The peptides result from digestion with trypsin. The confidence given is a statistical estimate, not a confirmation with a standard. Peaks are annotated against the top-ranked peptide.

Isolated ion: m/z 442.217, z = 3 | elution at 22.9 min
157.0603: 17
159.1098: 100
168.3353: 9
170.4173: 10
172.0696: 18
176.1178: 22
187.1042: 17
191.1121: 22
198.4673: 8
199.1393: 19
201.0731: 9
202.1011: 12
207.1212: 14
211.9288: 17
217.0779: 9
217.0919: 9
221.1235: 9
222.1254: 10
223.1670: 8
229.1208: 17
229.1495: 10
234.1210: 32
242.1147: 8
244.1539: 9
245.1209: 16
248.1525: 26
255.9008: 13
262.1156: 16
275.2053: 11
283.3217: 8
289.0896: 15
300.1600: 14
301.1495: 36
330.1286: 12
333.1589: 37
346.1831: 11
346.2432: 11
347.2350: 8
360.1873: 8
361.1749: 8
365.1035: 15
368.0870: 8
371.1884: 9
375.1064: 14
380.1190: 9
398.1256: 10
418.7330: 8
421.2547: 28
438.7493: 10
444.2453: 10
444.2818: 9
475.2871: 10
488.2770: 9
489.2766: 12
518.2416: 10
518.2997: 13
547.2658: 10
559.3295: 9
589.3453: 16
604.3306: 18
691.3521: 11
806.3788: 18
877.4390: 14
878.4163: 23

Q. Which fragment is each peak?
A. 275.2053 y2 +KK; 346.2432 y3 +A; 475.2871 y4 +E; 604.3306 y5 +E; 691.3521 y6 +S; 346.1831 y6++; 806.3788 y7 +D; 877.4390 y8 +A; 187.1042 b2 +SV; 301.1495 b3 +N; 159.1098 a2; 330.1286 internal EEA

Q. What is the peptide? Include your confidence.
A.
1. SVNFADSEEAKK [99%]

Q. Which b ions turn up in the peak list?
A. b2 and b3.

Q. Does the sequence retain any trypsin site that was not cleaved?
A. 1 missed, following K11.

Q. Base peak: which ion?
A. The signal at m/z 159.1098 corresponds to a2, namely the first 2 residues (SV), charge 1+, minus CO.

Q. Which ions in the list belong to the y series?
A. y2, y3, y4, y5, y6, y7 and y8.